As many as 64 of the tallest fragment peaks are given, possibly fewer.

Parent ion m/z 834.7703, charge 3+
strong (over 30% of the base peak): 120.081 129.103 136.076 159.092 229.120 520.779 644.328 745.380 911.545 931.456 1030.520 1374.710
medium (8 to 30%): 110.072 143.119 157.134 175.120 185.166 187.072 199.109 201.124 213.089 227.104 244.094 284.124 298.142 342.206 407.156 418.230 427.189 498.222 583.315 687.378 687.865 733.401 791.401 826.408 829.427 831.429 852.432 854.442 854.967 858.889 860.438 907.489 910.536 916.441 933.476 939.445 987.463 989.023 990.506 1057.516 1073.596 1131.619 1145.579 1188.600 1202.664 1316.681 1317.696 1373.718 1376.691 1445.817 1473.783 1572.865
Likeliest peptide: VEIIAK(+27.99)EVYGADGVVWTPEAEAK
Match probability: 0.65
Alternatives: nothing close
Peak labels:
m/z 418.230: y4
m/z 644.328: y6
m/z 745.380: y7
m/z 931.456: y8
m/z 1030.520: y9
m/z 229.120: b2
m/z 342.206: b3
m/z 910.536: b8
m/z 1073.596: b9
m/z 1316.681: b12
m/z 1373.718: b13
m/z 129.103: y1-H2O
m/z 201.124: a2
m/z 187.072: internal AD
m/z 199.109: internal TP
m/z 227.104: internal PE
m/z 244.094: internal GAD
m/z 298.142: internal PEA
m/z 407.156: internal YGAD
m/z 498.222: internal PEAEA
m/z 136.076: Y immonium
m/z 159.092: W immonium
m/z 911.545: b8 M+1
m/z 1317.696: b12 M+1

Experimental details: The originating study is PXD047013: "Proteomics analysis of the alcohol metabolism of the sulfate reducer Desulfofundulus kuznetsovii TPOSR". Sample species: Desulfofundulus sp. TPOSR. Sample conditions: strain: TPOSR (DSM 110707); genome: GCF_011393055.1; material: cells; treatment: lactate (20 mM) as electron donor; time: mid-exponential phase. Protein cleavage by trypsin. Fragmentation was carried out by HCD, with Orbitrap Exploris 480 as the instrument.